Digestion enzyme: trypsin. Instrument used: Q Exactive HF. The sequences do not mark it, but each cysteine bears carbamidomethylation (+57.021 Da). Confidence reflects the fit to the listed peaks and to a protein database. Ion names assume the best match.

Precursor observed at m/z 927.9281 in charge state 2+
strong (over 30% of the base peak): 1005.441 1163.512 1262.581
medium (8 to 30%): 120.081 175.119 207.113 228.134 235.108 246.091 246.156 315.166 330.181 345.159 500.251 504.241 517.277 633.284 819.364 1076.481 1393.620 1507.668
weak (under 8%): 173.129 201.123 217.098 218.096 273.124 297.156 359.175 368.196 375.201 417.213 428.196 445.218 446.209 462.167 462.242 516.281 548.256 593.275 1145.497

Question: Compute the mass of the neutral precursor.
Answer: M = (m/z − 1.00728) × 2 = 1853.842 Da.

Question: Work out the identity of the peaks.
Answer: 175.119 -> y1 +R, 246.156 -> y2 +A, 375.201 -> y3 +E, 504.241 -> y4 +E, 633.284 -> y5 +E, 819.364 -> y6 +W, 1005.441 -> y7 +W, 1076.481 -> y8 +A, 1163.512 -> y9 +S, 1262.581 -> y10 +V, 1393.620 -> y11 +M, 1507.668 -> y12 +N, 235.108 -> b2 +FS, 593.275 -> b5 +INM, 1145.497 -> y9-H2O, 217.098 -> b2-H2O, 330.181 -> b3-H2O, 207.113 -> a2, 173.129 -> internal SI-CO, 201.123 -> internal SI, 218.096 -> internal NM-CO, 228.134 -> internal IN, 246.091 -> internal NM, 297.156 -> internal SIN-H2O, 315.166 -> internal SIN, 345.159 -> internal NMV, 359.175 -> internal INM, 446.209 -> internal SINM, 120.081 -> immonium F

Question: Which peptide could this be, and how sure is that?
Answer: FSINMVSAWWEEEAR - 0.99